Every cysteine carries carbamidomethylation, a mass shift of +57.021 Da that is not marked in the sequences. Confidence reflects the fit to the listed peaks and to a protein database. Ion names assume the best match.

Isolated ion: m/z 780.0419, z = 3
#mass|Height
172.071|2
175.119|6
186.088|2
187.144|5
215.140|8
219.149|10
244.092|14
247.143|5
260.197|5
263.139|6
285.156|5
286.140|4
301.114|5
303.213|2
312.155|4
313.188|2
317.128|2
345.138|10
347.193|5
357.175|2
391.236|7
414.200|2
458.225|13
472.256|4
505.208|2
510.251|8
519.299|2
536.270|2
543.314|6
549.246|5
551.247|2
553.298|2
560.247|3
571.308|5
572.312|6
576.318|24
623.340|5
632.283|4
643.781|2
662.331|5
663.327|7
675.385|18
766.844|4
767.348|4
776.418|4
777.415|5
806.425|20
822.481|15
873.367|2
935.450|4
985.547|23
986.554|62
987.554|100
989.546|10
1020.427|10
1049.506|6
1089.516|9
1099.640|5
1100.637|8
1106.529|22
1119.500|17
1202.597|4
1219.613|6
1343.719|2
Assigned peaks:
y2 +LK: 260.197
y3 +M: 391.236
y4 +Q: 519.299
y5 +G: 576.318
y6 +V: 675.385
y7 +M: 806.425
y9 +NE: 1049.506
y10 +G: 1106.529
y11 +L: 1219.613
b2 +FV: 247.143
b5 +GPA: 472.256
b6 +C: 632.283
b10: 1020.427
b11 +V: 1119.500
y10-NH3: 1089.516
y11-NH3: 1202.597
a2: 219.149
int. LGN: 285.156
int. GNE: 301.114
int. GQM: 317.128
int. LGNE: 414.200
Peptide: FVGPACM[Oxidation]PSGVLGNEMVGQMLK - 99%
PTMs: oxidation on M7
Calculated mass: 2337.0990 Da
Precursor error: +2.1 ppm
Explained intensity: 32%
Cleavages seen: 13 of 21
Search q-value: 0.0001
Neutral mass: 2337.104 Da

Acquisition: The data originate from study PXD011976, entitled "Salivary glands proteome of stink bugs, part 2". The sample material stems from Nezara viridula. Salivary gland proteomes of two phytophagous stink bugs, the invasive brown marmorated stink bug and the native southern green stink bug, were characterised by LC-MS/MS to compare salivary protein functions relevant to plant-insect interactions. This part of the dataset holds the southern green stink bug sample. Sample conditions: material: salivary glands; sex and stage: mature female; extract: soluble protein extract, trypsin digest. Proteolytic enzyme: trypsin. Instrument = Q Exactive Plus.